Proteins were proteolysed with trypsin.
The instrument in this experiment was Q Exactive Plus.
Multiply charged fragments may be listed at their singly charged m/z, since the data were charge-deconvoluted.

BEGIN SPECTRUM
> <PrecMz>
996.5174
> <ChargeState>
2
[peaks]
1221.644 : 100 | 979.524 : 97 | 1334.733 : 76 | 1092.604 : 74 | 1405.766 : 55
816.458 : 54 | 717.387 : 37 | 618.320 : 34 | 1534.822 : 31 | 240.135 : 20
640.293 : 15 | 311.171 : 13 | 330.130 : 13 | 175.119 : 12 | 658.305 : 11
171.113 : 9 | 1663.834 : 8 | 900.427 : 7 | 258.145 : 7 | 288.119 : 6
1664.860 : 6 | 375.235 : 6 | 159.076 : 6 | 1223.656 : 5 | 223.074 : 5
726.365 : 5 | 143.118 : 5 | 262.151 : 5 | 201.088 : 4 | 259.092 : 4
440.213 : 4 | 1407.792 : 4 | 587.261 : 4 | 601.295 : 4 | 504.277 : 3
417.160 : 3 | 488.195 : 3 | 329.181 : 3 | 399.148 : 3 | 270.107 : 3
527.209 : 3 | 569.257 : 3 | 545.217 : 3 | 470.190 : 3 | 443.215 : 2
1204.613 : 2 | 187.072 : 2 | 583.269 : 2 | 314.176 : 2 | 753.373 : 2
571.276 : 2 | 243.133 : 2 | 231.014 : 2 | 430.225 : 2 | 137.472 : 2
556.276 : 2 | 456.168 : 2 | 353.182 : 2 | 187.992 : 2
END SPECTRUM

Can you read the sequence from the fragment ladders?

With m/z 996.5174 and charge 2+, the precursor has a neutral mass of 1991.020 Da.

From a start of water plus a proton (19.018), the y ions read from the C-terminal end:
y1 175.119: +156.101 = R
y2 262.151: +87.032 = S
y3 375.235: +113.084 = L/I
y4 504.277: +129.042 = E
y5 618.320: +114.043 = N
y6 717.387: +99.067 = V
y7 816.458: +99.071 = V
y8 979.524: +163.066 = Y
y9 1092.604: +113.080 = L/I
y10 1221.644: +129.040 = E
y11 1334.733: +113.089 = L/I
y12 1405.766: +71.033 = A
y13 1534.822: +129.056 = E
End of the y ladder to MH+: 457.21 = residues left unassigned

b ions: N-terminus first, starting mass one proton (1.007):
b2 171.113: +170.106 = a gap that may be A + V, or G + L/I (this step gives no order)
b3 258.145: +87.032 = S
b4 329.181: +71.036 = A
b6 587.261: +258.080 = tentatively E + E
b7 658.305: +71.044 = A
b9 900.427: +242.122 = a gap that may be E + L/I, or K + N (this step gives no order)

Between the cleavages of b 329.181 and y 1534.822, by the precursor mass: 129.03 = E

Together the steps give <gap 170.106>SAEEALELYVVNELSR, with each open stretch written as its mass. Read L as L or I.

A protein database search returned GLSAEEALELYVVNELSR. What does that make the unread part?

GL accounts for the 170.106 gap (calc. 170.106).
Peptide mass: 1991.021 Da (calculated).

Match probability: 99%
Labelled peaks: 175.119: y1 | 262.151: y2 | 375.235: y3 | 504.277: y4 | 618.320: y5 | 717.387: y6 | 816.458: y7 | 979.524: y8 | 1092.604: y9 | 1221.644: y10 | 1334.733: y11 | 1405.766: y12 | 1534.822: y13 | 1663.834: y14 | 171.113: b2 | 258.145: b3 | 329.181: b4 | 587.261: b6 | 658.305: b7 | 900.427: b9 | 601.295: y5-17 | 1204.613: y10-17 | 240.135: b3-18 | 311.171: b4-18 | 440.213: b5-18 | 569.257: b6-18 | 640.293: b7-18 | 753.373: b8-18 | 143.118: a2 | 159.076: internal-SA | 201.088: internal-AE | 243.133: internal-LE | 259.092: internal-EE | 270.107: internal-SAE-18 | 288.119: internal-SAE | 330.130: internal-AEE | 417.160: internal-SAEE | 443.215: internal-EEAL